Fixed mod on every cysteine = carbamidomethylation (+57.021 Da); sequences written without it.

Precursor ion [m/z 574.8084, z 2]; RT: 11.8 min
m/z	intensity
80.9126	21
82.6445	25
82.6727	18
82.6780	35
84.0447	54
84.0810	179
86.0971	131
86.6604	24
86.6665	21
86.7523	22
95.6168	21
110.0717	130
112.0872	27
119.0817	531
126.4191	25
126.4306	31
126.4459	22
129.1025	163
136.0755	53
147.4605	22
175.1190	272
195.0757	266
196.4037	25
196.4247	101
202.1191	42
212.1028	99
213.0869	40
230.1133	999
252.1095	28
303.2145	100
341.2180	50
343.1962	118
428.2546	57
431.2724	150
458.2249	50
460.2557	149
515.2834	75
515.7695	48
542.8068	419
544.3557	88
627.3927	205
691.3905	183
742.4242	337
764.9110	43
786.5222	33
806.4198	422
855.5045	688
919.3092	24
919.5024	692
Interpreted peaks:
84.0447  imm. Q-17
84.0810  imm. K-17
86.0971  imm. L/I
112.0872  imm. R-17
175.1190  y1
202.1191  a2
212.1028  b2-18
213.0869  b2-17
230.1133  b2
303.2145  y2
343.1962  b3
428.2546  y7-64^2
431.2724  y3
458.2249  b4
460.2557  y7^2
515.2834  y8-18^2
515.7695  y8-17^2
542.8068  parent-64^2
544.3557  y4
627.3927  y5-64
691.3905  y5
742.4242  y6-64
806.4198  y6
855.5045  y7-64
919.5024  y7
ID: TQLDM[Oxidation]LQKR
Chance of being right: 0.99
Calculated mass: 1147.6019 Da
Intensity explained: 76%
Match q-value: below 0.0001
Neutral mass: 1147.602 Da
Order not fixed by the main ion series: T1-Q2

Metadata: organism=Sordaria macrospora. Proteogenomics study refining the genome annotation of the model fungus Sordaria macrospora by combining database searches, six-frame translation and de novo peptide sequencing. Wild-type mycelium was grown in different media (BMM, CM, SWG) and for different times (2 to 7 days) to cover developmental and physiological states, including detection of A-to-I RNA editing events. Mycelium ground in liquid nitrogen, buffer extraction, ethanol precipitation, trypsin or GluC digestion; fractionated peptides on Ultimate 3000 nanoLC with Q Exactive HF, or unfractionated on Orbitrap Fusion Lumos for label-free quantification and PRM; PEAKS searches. Sample details: strain: R19027 (wild type); genotype: wild type; genome: PRJNA391581; material: mycelium; time: 7 days; medium: BMM liquid medium; method: trypsin digestion, pH 8. enzyme=trypsin.